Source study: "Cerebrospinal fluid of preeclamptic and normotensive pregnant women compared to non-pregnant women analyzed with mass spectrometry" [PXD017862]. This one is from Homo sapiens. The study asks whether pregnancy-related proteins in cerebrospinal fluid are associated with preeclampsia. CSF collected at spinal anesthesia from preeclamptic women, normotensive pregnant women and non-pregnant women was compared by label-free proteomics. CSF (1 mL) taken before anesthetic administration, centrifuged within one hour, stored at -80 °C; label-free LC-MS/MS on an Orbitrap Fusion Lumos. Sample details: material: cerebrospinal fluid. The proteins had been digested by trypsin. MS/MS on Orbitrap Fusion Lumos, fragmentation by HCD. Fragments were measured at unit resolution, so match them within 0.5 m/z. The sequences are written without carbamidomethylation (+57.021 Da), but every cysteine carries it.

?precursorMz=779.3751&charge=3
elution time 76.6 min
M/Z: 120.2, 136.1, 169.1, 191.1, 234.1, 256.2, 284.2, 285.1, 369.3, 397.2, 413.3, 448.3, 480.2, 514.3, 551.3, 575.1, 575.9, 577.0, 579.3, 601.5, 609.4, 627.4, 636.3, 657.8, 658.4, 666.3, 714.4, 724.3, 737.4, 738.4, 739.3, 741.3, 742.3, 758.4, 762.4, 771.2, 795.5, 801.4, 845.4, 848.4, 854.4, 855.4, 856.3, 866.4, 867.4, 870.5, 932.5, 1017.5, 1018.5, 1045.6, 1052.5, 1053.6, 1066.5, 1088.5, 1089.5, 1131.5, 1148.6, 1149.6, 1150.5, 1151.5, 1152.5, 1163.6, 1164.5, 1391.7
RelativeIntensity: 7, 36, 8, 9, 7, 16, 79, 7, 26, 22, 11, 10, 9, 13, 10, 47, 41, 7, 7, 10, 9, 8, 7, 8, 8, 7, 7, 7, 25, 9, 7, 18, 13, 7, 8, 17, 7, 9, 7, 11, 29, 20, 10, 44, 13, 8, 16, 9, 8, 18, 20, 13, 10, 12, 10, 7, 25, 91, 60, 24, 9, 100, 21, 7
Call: AFCSFQIYAVPWQ[+0.9840]GTMTLSK
Chance of being right: 0.98
Error: +0.8 ppm; Explained intensity: 48%; Bonds covered: 11 of 19; Observed mass: 2335.103 Da
Peaks accounted for:
1149.6 → y10
1150.5 → y10 13C
575.1 → y10^2+
866.4 → y8
136.1 → immonium Y
854.4 → b7
369.3 → y7^2+
737.4 → y7
855.4 → b7 13C
1052.5 → y9
741.3 → b6
1053.6 → y9 13C
867.4 → y8 13C
1088.5 → b9
848.4 → y8-H2O
448.3 → y4
1089.5 → b9 13C
738.4 → y7 13C
191.1 → a2
1017.5 → b8
870.5 → b15-H2O^2+
234.1 → y2
579.3 → y5
1131.5 → y10-H2O
120.2 → immonium F
724.3 → b6-NH3